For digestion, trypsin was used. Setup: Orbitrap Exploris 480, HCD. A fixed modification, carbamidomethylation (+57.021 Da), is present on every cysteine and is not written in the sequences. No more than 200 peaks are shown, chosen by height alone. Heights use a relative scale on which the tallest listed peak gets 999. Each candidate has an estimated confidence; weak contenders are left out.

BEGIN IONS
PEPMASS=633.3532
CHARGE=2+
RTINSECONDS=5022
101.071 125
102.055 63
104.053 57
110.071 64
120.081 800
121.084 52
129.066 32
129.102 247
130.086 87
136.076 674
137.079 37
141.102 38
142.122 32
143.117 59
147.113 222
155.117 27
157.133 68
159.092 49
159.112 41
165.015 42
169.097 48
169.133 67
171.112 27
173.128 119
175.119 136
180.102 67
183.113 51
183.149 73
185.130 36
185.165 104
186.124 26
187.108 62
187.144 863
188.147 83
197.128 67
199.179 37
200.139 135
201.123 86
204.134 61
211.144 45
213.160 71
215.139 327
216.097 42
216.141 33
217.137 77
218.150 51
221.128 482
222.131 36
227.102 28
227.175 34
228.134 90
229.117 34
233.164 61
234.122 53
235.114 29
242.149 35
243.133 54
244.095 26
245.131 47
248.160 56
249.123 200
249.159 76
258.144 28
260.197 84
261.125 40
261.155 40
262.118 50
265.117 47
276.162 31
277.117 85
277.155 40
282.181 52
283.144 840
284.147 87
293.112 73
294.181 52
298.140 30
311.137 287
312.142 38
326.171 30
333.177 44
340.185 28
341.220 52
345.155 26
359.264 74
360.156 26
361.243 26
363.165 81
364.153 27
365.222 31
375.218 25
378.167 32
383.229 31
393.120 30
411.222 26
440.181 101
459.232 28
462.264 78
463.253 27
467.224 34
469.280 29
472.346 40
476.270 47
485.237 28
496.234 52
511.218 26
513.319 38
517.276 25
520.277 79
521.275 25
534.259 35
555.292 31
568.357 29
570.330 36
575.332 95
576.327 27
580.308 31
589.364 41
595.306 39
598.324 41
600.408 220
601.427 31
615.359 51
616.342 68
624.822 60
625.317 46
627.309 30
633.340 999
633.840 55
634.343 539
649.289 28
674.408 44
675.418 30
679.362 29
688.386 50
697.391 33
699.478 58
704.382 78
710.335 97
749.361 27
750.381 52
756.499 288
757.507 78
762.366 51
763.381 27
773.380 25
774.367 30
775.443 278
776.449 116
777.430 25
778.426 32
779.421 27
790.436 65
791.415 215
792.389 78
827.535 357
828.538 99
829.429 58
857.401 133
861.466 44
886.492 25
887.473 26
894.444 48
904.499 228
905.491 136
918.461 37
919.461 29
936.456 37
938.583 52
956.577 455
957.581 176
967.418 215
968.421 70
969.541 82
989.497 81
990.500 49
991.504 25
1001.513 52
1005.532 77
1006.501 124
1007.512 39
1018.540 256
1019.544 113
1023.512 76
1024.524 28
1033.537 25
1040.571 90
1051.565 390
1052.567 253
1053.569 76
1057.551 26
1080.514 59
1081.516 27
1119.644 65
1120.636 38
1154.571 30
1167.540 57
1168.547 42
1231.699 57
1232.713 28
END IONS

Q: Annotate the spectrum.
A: {"102.055": "immonium E", "120.081": "immonium F", "121.084": "immonium F isotope", "129.102": "y1-H2O", "130.086": "y1-NH3", "147.113": "y1", "187.144": "a2", "188.147": "a2 isotope", "197.128": "b2-H2O", "215.139": "b2", "216.141": "b2 isotope", "258.144": "y2-H2O", "360.156": "int FET-H2O", "378.167": "int FET", "517.276": "y9-H2O++", "674.408": "y6", "886.492": "y8-H2O", "887.473": "y8-NH3", "904.499": "y8", "1051.565": "y9", "1052.567": "y9 isotope", "1053.569": "y9 2nd isotope"}

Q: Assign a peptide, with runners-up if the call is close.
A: TIFETVISVEK (99%)

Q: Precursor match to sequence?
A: From the calculated m/z, 633.3530, an error of +0.3 ppm follows.

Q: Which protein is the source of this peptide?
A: Glucose-6-phosphate isomerase (pgi, A0A6N2VQ30, Bacteroides intestinalis), residues 320 to 330.